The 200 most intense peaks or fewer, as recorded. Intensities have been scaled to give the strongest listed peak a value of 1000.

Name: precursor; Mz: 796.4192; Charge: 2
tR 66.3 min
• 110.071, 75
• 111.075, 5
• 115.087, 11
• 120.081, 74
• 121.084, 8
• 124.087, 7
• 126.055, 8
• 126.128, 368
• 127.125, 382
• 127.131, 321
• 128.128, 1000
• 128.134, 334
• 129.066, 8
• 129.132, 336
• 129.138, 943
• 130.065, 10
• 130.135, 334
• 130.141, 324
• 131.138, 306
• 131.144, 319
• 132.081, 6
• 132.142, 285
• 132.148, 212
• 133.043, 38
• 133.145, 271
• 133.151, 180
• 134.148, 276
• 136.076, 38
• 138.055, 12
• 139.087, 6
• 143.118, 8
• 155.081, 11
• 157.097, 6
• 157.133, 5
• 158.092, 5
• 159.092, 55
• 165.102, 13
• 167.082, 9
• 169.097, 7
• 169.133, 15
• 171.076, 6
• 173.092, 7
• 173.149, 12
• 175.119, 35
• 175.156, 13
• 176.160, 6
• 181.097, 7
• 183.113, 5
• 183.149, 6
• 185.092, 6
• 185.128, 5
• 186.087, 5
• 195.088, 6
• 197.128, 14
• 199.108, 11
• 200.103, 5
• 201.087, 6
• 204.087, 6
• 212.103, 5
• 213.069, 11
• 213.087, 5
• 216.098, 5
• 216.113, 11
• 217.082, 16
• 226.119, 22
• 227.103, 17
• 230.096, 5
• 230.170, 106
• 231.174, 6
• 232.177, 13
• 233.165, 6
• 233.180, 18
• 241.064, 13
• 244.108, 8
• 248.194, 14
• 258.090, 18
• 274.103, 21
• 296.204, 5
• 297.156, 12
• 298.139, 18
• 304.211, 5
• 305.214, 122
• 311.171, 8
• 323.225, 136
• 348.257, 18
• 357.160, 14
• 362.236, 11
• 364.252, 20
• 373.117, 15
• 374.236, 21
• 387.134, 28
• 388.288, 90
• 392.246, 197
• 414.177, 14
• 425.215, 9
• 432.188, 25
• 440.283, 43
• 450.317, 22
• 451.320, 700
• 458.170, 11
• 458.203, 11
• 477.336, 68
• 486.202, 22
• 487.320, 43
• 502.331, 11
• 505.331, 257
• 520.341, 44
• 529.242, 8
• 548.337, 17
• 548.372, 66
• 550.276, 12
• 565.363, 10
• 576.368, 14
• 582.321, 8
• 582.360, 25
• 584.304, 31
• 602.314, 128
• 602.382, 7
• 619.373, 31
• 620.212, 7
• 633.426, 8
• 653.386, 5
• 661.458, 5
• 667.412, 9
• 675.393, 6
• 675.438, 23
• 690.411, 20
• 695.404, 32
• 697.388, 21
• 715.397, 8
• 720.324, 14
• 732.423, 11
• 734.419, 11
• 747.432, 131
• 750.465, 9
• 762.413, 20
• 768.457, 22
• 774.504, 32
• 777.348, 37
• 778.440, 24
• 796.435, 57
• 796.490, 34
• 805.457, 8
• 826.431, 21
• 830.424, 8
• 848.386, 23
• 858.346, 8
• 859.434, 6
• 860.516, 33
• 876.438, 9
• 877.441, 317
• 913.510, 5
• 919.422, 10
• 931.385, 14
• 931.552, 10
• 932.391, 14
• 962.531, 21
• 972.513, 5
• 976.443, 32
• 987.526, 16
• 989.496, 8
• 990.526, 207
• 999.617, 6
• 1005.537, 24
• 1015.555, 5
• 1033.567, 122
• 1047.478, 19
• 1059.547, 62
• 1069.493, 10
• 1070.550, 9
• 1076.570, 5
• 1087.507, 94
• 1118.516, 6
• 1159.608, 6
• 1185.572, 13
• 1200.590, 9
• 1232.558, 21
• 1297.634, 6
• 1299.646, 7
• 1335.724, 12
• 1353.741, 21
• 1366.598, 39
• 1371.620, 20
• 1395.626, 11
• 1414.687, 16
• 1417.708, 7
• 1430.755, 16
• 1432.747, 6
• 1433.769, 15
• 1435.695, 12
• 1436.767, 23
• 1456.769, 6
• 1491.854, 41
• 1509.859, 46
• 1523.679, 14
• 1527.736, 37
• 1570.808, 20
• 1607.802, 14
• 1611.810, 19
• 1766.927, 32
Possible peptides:
1. [TMTpro]-SLPC[Carbamidomethyl]DIC[Trioxidation]K[TMTpro] | high, 90%
Elemental formula: C54[13C]14H116N12[15N]4O22S2
Calculated mass: 1590.8243 Da
Precursor error: -0.3 ppm
Share of listed intensity explained: 74%
Cleavages seen: 7 of 7
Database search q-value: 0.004
Organism: Rattus norvegicus
Order taken from the database: none
Fragment matches: 126.13 is reporter ion, 127.13 is reporter ion, 127.13 is reporter ion, 128.13 is reporter ion, 128.13 is reporter ion, 129.13 is reporter ion, 129.14 is reporter ion, 130.14 is reporter ion, 130.14 is reporter ion, 131.14 is reporter ion, 131.14 is reporter ion, 132.14 is reporter ion, 132.15 is reporter ion, 133.04 is imm(C(cam)), 133.15 is reporter ion, 133.15 is reporter ion, 134.15 is reporter ion, 230.10 is int(PC[Carbamidomethyl]-CO), 258.09 is int(PC[Carbamidomethyl]), 305.21 is cleaved tag, 364.25 is a1, 373.12 is int(PC[Carbamidomethyl]D), 392.25 is b1, 451.32 is y1, 477.34 is a2, 486.20 is int(LPC[Carbamidomethyl]D), 487.32 is b2-H2O, 505.33 is b2, 584.30 is y2-H2O, 602.31 is y2, 602.38 is b3, 697.39 is y3-H2O, 715.40 is y3, 734.42 is a4, 762.41 is b4, 830.42 is y4, 859.43 is b5-H2O, 877.44 is b5, 962.53 is a6, 972.51 is b6-H2O, 990.53 is b6, 1069.49 is y6-H2O, 1087.51 is y6, 1200.59 is y7

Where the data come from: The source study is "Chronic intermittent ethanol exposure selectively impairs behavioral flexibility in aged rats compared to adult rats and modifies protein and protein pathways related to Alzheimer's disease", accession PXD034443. Derived from Rattus norvegicus. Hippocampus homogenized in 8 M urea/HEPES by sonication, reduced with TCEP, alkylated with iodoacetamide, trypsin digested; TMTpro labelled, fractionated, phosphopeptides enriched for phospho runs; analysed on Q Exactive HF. Conditions of this sample: material: hippocampus; time: young adult (8 weeks old at start); tmt mix: ethanol gavage and water gavage rats; fraction: 24. The peptides come from proteins digested with trypsin. Instrument of acquisition: Q Exactive HF.